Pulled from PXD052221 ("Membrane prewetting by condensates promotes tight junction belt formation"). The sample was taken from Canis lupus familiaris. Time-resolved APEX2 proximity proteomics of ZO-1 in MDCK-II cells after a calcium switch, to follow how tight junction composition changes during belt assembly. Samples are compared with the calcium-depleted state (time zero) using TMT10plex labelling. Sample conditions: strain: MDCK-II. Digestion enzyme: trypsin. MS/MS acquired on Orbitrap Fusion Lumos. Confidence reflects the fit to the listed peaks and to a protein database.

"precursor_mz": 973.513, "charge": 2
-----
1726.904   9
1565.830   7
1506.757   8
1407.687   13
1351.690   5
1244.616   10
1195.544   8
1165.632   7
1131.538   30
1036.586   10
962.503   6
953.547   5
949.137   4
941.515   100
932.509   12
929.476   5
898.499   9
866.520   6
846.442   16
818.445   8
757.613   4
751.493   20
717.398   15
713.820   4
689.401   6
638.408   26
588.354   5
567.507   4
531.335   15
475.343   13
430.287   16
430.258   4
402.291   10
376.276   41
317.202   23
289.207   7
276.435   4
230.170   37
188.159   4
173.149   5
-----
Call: (+229.16)-SITGEEM(+15.99)SDIYVK(+229.16)
Match probability: 99%
Modified residues: a TMT 6/10/11-plex tag on the N-terminus, oxidation on M7 and a TMT 6/10/11-plex tag on K13; Formula: C79[13C]8H142N16[15N]2O29S; Monoisotopic mass: 1945.0120 Da; Share of listed intensity explained: 88%; Protein: Myoferlin (MYOF, A0A8C0N0J5); Neutral mass: 1945.011 Da; Residues whose order the peaks leave open: none
Explained peaks:
230.17 → tag ion
289.21 → a1+
317.20 → b1+
376.28 → y1+
402.29 → a2+
430.29 → b2+
475.34 → y2+
531.34 → b3+
588.35 → b4+
638.41 → y3+
689.40 → a5+
717.40 → b5+
751.49 → y4+
818.45 → a6+
846.44 → b6+
866.52 → y5+
929.48 → b7-CH4SO+
941.52 → prec-CH4SO++
953.55 → y6+
1036.59 → y7-CH4SO+
1131.54 → b9-CH4SO+
1165.63 → y8-CH4SO+
1195.54 → b9+
1244.62 → b10-CH4SO+
1351.69 → y10-CH4SO+
1407.69 → b11-CH4SO+
1506.76 → b12-CH4SO+
1565.83 → y12-CH4SO+